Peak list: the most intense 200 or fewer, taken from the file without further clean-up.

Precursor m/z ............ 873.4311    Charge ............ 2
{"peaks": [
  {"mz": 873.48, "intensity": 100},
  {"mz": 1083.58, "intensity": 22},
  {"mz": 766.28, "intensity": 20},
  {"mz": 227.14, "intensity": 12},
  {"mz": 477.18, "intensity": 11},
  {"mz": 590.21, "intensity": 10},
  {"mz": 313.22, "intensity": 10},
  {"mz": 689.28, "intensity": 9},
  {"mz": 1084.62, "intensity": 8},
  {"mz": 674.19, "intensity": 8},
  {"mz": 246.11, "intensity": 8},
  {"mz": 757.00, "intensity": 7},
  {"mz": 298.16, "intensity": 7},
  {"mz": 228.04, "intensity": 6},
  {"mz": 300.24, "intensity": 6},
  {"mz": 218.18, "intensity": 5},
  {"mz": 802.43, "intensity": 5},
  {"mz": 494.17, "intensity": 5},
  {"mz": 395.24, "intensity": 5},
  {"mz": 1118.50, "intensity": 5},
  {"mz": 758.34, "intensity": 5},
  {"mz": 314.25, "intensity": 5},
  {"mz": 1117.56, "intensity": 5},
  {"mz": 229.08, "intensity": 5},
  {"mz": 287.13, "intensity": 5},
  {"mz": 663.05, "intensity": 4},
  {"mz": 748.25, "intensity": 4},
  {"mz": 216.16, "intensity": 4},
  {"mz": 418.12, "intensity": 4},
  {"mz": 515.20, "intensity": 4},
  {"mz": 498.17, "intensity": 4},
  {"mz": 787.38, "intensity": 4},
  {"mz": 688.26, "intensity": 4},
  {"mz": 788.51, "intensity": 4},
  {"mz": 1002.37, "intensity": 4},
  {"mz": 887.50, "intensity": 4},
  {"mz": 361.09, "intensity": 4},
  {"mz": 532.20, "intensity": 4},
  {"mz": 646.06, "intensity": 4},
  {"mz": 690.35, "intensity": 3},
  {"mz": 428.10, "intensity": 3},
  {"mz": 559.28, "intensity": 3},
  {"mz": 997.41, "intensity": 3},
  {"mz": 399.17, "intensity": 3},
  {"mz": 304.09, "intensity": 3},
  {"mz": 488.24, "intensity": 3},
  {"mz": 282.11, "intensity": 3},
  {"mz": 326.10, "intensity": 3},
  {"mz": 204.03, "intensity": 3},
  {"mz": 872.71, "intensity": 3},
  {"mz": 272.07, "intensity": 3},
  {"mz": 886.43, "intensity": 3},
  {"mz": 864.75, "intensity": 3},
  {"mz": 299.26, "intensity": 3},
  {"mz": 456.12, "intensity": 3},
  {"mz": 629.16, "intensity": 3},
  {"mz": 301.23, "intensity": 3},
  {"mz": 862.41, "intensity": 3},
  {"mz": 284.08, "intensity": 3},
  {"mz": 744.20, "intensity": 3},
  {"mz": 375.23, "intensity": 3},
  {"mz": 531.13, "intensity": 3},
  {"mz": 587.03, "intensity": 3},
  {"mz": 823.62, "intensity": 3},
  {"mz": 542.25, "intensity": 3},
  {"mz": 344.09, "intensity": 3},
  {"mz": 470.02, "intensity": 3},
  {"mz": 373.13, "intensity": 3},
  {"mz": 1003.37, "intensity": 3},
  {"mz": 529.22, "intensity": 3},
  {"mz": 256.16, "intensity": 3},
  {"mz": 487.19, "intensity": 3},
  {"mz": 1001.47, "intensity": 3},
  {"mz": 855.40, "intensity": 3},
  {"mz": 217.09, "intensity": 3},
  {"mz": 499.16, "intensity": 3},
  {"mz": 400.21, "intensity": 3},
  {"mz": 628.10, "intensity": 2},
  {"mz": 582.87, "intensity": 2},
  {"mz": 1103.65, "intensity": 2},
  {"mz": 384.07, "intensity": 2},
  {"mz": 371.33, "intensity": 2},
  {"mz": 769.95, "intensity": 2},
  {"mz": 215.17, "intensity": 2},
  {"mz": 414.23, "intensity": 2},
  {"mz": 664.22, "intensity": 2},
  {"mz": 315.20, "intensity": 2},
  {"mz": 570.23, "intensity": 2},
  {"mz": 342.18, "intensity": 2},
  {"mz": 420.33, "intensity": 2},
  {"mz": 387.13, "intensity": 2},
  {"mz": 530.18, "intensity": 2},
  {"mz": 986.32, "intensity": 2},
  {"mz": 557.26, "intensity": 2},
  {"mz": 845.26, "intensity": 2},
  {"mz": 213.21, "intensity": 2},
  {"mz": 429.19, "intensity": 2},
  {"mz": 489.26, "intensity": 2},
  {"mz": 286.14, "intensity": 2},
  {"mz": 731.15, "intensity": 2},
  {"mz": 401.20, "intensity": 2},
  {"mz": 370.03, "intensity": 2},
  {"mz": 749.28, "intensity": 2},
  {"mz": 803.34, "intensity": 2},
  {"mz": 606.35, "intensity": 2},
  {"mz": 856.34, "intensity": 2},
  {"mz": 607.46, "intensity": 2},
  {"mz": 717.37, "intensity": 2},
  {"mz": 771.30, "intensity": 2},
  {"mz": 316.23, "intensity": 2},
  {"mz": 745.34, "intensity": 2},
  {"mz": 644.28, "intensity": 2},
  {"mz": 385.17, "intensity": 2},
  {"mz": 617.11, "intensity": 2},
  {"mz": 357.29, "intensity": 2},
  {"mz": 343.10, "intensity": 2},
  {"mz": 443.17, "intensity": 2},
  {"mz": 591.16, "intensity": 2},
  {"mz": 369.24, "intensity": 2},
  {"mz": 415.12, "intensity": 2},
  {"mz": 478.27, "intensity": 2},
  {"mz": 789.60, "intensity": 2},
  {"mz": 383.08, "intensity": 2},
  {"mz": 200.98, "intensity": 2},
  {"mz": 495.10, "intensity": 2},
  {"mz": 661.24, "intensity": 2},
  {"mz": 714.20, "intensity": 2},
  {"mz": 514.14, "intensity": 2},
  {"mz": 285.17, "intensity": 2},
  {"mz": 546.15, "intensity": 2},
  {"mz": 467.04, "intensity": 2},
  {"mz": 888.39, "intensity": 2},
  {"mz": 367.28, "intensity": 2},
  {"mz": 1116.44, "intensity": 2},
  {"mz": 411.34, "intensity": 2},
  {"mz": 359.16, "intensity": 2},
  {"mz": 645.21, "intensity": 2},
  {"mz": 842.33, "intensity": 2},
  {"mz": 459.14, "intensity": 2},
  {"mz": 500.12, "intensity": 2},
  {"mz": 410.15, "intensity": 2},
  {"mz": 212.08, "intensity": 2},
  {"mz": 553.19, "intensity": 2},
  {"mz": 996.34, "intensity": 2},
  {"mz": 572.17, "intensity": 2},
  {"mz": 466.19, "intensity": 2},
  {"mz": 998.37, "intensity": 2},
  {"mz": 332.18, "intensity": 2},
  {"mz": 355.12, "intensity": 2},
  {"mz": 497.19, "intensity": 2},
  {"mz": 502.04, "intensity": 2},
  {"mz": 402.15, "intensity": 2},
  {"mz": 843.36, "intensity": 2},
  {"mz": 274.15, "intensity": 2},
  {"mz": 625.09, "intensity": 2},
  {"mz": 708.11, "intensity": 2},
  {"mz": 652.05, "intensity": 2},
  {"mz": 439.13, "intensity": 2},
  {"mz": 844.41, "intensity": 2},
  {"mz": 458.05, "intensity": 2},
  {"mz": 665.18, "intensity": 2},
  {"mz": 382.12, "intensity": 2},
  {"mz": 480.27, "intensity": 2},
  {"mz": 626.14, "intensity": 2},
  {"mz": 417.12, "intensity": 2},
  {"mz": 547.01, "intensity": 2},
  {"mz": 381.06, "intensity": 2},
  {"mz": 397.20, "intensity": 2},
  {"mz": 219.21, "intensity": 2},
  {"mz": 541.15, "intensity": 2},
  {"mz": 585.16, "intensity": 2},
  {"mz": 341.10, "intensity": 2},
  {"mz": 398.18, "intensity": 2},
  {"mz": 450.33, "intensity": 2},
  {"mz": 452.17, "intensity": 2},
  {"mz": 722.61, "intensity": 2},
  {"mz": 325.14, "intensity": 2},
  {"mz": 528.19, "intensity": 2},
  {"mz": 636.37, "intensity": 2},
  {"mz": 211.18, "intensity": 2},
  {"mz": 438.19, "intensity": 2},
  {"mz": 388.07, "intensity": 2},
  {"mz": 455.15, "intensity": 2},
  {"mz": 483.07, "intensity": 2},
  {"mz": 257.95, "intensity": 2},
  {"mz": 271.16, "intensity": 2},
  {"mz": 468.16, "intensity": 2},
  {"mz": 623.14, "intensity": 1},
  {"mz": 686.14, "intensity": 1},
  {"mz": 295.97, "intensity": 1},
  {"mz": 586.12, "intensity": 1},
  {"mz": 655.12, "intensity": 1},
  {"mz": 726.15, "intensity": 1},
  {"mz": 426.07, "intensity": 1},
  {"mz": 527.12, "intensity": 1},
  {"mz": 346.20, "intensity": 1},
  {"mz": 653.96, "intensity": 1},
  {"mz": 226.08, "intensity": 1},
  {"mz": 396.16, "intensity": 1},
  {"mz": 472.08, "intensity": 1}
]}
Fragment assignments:
- y2, 204.03
- b2, 246.11
- b3-NH3, 344.09
- b3, 361.09
- b4, 418.12
- y5-H2O, 459.14
- y5, 477.18
- y5 isotope, 478.27
- b5-H2O, 514.14
- b5-NH3, 515.20
- b5, 532.20
- y6, 590.21
- y6 isotope, 591.16
- y7, 689.28
- y7 isotope, 690.35
- y8, 802.43
- y8 isotope, 803.34
- y11, 1083.58
- y11 isotope, 1084.62
ID: NMDGNMPLALVIGSEGK, 0.99
PTMs: none
Cleavages seen: 10 of 16
Source protein: Putative TrmH family tRNA/rRNA methyltransferase YacO (yacO, Q06753)
Position in protein: 186-202
Neutral mass: 1744.848 Da
Residues the ladder does not order: N1-M2, P7-A9, G13-E15, G16-K17

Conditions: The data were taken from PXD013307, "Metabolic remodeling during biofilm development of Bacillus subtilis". Species of origin: Bacillus subtilis subsp. subtilis NCIB 3610 = ATCC 6051 = DSM 10. Sample details: strain: NCIB 3610; material: pellicle biofilm cells; time: 32 h. Protease for the digest: trypsin. Fragmentation mode: HCD. Fragment tolerance: 0.5 m/z.